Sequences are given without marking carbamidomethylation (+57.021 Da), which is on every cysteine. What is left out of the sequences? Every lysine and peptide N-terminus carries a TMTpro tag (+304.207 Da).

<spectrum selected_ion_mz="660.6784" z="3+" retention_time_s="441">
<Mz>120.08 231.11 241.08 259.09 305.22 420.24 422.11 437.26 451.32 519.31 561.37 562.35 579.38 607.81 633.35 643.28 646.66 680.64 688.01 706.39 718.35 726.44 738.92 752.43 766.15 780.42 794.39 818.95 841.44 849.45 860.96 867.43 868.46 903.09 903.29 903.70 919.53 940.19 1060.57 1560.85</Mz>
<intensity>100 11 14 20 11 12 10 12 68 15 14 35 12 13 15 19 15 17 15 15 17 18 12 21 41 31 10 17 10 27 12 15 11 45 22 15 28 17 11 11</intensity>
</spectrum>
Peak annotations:
451.32	y_1
579.38	y_2
726.44	y_3
420.24	b_1
519.31	b_2
633.35	b_3
780.42	b_4
562.35	y_2-17
849.45	b_5-18
752.43	a_4
241.08	internal EE-18
259.09	internal EE
120.08	imm. F
Top hit: DVNFSEEEFQK (0.99)
Molecular formula: C76[13C]14H136N16[15N]4O29; Calculated mass: 1979.0133 Da; Precursor error: +0.0 ppm; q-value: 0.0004; Protein's organism: Homo sapiens; Residues whose order the peaks leave open: S5-E8

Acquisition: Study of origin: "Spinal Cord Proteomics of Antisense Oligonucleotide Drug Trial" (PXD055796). Organism(s): Homo sapiens. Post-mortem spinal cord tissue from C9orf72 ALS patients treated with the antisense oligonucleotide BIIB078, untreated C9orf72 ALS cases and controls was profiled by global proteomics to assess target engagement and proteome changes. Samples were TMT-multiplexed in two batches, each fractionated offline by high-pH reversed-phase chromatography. Recorded for this sample: run type: fraction series; material: spinal cord tissue; extract: high-pH reversed-phase peptide fraction; fraction: 54. Protein digestion was performed with trypsin. Instrument: Orbitrap Astral (fragmentation by HCD).